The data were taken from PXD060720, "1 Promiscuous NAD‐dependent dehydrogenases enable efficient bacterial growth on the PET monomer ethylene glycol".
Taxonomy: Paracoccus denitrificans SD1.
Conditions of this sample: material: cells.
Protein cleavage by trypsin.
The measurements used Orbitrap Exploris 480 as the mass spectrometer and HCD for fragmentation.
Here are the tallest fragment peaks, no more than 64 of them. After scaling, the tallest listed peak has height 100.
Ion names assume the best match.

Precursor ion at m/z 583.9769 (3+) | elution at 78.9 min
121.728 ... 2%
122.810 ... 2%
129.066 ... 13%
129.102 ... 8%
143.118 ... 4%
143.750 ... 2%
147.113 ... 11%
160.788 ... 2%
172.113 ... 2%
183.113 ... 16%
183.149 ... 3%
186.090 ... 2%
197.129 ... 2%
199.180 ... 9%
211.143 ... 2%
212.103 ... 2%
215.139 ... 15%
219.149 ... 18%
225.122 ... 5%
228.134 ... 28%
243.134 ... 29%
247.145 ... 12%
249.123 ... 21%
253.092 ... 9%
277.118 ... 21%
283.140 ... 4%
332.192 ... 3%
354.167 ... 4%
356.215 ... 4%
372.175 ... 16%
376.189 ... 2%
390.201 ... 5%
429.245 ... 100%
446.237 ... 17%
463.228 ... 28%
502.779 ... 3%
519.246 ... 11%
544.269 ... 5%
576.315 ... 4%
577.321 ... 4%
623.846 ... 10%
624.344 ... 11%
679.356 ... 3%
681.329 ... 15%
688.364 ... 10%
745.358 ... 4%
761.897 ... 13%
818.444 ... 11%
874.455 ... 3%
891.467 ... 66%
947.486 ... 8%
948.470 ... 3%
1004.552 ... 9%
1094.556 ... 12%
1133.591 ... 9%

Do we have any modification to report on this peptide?
No, there is none to report.

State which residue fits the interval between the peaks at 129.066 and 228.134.
Observed 99.068, residue mass 99.068, matched to valine (V).

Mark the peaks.
147.113 [y1+], 332.192 [y3+], 429.245 [y4+], 544.269 [y5+], 681.329 [y6+], 891.467 [y8+], 446.237 [y8++], 1004.552 [y9+], 502.779 [y9++], 1133.591 [y10+], 623.846 [y11++], 688.364 [y12++], 761.897 [y13++], 129.066 [b2+], 228.134 [b3+], 129.102 [y1-H2O+], 679.356 [y12-H2O++], 183.149 [internal LP-CO], 211.143 [internal LP], 215.139 [internal EL-CO], 219.149 [internal VF-CO], 225.122 [internal EL-H2O], 243.134 [internal EL], 247.145 [internal VF], 249.123 [internal FE-CO], 253.092 [internal HD], 277.118 [internal FE], 283.140 [internal PGQ], 354.167 [internal ELE-H2O], 356.215 [internal LEL], 372.175 [internal ELE], 376.189 [internal VFE], 390.201 [internal FEL], 463.228 [internal PLHD], 519.246 [internal FELE], 624.344 [y11++ isotope]

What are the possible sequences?
GAVFELELPLHDPGQK (almost certain)

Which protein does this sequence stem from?
C4-dicarboxylate transport sensor protein DctB (Pden_2963, A1B6A3), residues 574 to 589.

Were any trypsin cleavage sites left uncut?
No missed cleavages.

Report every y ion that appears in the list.
y1, y3, y4, y5, y6, y8, y9, y10, y11, y12 and y13.

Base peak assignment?
m/z 429.245 is assigned as y4+, that is, the last 4 residues (PGQK), charge 1+.